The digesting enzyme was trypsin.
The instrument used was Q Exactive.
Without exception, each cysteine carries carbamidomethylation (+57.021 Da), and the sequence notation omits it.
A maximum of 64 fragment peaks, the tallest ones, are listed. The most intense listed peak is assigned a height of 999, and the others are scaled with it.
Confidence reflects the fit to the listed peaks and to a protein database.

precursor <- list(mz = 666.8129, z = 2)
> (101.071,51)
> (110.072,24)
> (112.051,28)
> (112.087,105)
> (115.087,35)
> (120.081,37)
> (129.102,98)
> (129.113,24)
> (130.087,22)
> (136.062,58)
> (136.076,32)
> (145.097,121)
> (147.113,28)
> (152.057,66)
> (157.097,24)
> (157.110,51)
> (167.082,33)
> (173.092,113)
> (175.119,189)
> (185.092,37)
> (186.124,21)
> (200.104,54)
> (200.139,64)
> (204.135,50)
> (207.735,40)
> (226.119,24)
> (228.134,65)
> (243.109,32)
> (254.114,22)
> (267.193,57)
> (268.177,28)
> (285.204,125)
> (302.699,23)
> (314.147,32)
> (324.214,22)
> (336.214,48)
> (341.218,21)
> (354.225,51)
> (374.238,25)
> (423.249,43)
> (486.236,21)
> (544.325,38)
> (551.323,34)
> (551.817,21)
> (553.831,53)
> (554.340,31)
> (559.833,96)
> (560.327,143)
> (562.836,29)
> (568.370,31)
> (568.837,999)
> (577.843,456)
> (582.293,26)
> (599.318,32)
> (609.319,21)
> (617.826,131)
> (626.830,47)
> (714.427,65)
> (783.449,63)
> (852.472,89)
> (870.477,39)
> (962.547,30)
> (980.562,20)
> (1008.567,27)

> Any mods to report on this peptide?
Yes. Reportable: phosphorylation on S3 and phosphorylation on S4.

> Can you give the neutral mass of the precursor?
1331.611 Da; that is (m/z − 1.00728) times 2.

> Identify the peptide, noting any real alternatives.
RKS[+79.9663]S[+79.9663]GLGQALR (prob. 99%)

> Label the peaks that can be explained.
101.071 = Imm-Q; 112.087 = Imm-R-NH3; 129.113 = a1; 157.110 = y1-H2O; 175.119 = y1; 267.193 = b2-H2O; 268.177 = b2-NH3; 285.204 = b2; 354.225 = b3-H3PO4; 544.325 = y5; 617.826 = p-H3PO4 2+; 714.427 = y7; 783.449 = y8-H3PO4